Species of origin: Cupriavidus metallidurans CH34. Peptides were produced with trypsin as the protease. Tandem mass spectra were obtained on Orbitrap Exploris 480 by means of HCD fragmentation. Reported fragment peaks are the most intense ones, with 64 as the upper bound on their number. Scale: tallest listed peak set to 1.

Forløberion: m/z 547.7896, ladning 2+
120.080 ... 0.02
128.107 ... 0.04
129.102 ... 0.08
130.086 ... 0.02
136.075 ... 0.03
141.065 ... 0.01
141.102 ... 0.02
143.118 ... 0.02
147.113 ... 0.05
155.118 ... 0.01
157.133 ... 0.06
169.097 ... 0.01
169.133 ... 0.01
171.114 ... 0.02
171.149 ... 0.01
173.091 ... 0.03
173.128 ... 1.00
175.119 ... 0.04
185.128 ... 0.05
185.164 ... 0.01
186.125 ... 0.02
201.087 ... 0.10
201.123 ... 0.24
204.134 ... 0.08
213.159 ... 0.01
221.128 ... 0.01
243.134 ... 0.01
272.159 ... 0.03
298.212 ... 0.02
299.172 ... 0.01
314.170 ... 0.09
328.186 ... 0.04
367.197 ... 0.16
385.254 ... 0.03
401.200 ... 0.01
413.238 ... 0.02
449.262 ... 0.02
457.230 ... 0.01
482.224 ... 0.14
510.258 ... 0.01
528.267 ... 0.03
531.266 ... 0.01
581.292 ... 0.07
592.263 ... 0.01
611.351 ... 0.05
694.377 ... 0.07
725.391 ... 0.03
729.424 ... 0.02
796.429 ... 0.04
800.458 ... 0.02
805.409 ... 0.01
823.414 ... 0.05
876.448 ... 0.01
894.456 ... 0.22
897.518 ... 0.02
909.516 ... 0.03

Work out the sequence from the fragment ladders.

Precursor m/z = 547.7896, charge = 2+, neutral mass = 1093.565 Da.

For the y series, read from the C-terminus and start from water plus a proton (19.018):
y1 147.113: +128.095 = K
y2 204.134: +57.021 = G
y3 367.197: +163.063 = Y
y4 482.224: +115.027 = D
y5 581.292: +99.068 = V
y6 694.377: +113.085 = L/I
y7 823.414: +129.037 = E
y8 894.456: +71.042 = A
Remaining mass between the last y ion and MH+: 200.12 = a mass that would fit L/I + S, or T + V

The b series goes from the N-terminus, and its starting value is a proton (1.007):
b2 201.123: +200.116 = a mass that would fit L/I + S, or T + V
b3 272.159: +71.036 = A
b4 401.200: +129.041 = E

So far the sequence reads [gap 200.116]AELVDYGK, with masses in place of the unread parts. Any L could be I.

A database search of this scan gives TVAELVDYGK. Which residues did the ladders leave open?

200.116 = TV (calculated 200.116)
Total: 1093.566 Da calculated, 1093.565 Da from the precursor.

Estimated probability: 99%
Fragment annotation: y1+ (147.11), y2+ (204.13), y3+ (367.20), y4+ (482.22), y5+ (581.29), y6+ (694.38), y7+ (823.41), y8+ (894.46), b2+ (201.12), b3+ (272.16), b4+ (401.20), y1-H2O+ (129.10), y1-NH3+ (130.09), y2-H2O+ (186.13), y7-H2O+ (805.41), y8-H2O+ (876.45), a2+ (173.13), internal VA-CO (143.12), internal VA (171.11), internal AE-CO (173.09), internal LV-CO (185.16), internal AE (201.09), internal LV (213.16), internal EL (243.13), internal AEL (314.17), internal LVD (328.19), internal VAEL (413.24), internal ELVD (457.23), imm. Y (136.08)